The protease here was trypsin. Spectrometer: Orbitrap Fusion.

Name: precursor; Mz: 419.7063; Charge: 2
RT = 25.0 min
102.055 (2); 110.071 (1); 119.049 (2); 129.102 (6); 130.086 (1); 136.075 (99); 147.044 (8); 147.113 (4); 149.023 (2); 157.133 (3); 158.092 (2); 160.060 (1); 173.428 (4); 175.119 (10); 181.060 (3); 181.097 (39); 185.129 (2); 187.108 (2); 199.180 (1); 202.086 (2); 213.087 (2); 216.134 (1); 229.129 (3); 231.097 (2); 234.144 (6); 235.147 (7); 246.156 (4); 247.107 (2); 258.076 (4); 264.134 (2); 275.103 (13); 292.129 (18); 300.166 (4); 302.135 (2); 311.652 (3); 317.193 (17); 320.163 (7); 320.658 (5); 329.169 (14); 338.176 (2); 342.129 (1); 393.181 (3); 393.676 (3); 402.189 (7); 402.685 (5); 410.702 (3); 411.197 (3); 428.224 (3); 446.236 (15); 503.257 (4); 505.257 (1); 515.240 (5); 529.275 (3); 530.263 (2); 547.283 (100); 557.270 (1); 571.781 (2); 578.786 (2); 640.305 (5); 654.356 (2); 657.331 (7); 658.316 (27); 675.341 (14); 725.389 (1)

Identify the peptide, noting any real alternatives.
YQTEAAR (99%)

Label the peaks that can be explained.
Imm-E (102.055) | Imm-Y (136.075) | y1-NH3 (158.092) | y1 (175.119) | int TE-H2O (213.087) | y2-NH3 (229.129) | int TE (231.097) | y2 (246.156) | a2 (264.134) | b2-NH3 (275.103) | b2 (292.129) | y3-NH3 (300.166) | int TEA (302.135) | y3 (317.193) | y6-H2O++ (329.169) | y6++ (338.176) | b3 (393.181) | precursor-H2O++ (410.702) | precursor-NH3++ (411.197) | y4-H2O (428.224) | y4 (446.236) | y5-H2O (529.275) | y5 (547.283) | y6-H2O (657.331) | y6-NH3 (658.316) | y6 (675.341)